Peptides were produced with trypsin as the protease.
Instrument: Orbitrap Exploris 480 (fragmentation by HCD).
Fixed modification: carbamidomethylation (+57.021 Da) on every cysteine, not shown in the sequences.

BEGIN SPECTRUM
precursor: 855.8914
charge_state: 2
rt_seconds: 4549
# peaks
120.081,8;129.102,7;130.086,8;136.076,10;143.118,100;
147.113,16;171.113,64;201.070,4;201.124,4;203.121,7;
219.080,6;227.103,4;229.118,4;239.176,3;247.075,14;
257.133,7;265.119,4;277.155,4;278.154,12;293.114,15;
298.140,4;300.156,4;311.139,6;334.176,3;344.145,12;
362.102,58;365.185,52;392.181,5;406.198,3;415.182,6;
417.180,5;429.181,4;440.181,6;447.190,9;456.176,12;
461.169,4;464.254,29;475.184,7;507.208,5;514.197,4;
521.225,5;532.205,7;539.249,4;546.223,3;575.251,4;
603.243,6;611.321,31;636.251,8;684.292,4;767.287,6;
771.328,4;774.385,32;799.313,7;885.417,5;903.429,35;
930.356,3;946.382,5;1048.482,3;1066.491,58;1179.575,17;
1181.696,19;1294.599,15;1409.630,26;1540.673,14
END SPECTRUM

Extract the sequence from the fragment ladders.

Precursor neutral mass is 1709.768 Da (m/z 855.8914, charge state 2+).

y series | from C-terminus | start H2O + H+ (19.018):
y1 147.113: +128.095 = K
y2 278.154: +131.041 = M
y3 365.185: +87.031 = S
y4 464.254: +99.069 = V
y5 611.321: +147.067 = F
y6 774.385: +163.064 = Y
y7 903.429: +129.044 = E
y8 1066.491: +163.062 = Y
y9 1179.575: +113.084 = L/I
y10 1294.599: +115.024 = D
y11 1409.630: +115.031 = D
y12 1540.673: +131.043 = M
Mass difference, last y ion to MH+: 170.10 = a gap, perhaps A + V, or G + L/I

b ladder from the N-terminus, baseline proton = 1.007:
b2 171.113: +170.106 = a gap, perhaps A + V, or G + L/I
b4 417.180: +246.067 = a gap, perhaps D + M
b5 532.205: +115.025 = D

Sequence with mass gaps: (170.106 Da)MDDLYEYFVSMK. Leu and Ile weigh the same, so both are written L.

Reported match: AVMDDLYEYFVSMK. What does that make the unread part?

170.106: AV, 170.106 by calculation
Peptide mass: 1709.768 Da (calculated).

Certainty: secure, 99%
Identified fragments: 120.081 [imm F]; 129.102 [y1-H2O]; 130.086 [y1-NH3]; 136.076 [imm Y]; 143.118 [a2]; 147.113 [y1]; 171.113 [b2]; 201.070 [int. SM-H2O]; 201.124 [int. DL-CO]; 219.080 [int. SM]; 229.118 [int. DL]; 247.075 [int. MD]; 265.119 [int. YE-CO]; 277.155 [int. LY]; 278.154 [y2]; 293.114 [int. YE]; 311.139 [int. YF]; 334.176 [int. FVS]; 344.145 [int. DDL]; 362.102 [int. MDD]; 365.185 [y3]; 392.181 [int. DLY]; 406.198 [int. LYE]; 417.180 [b4]; 440.181 [int. EYF]; 456.176 [int. YEY]; 461.169 [int. VMDD]; 464.254 [y4]; 475.184 [int. MDDL]; 507.208 [int. DDLY]; 514.197 [b5-H2O]; 521.225 [int. DLYE]; 532.205 [b5]; 539.249 [int. EYFV]; 603.243 [int. YEYF]; 611.321 [y5]; 774.385 [y6]; 885.417 [y7-H2O]; 903.429 [y7]; 1048.482 [y8-H2O]; 1066.491 [y8]; 1179.575 [y9]; 1294.599 [y10]; 1409.630 [y11]; 1540.673 [y12]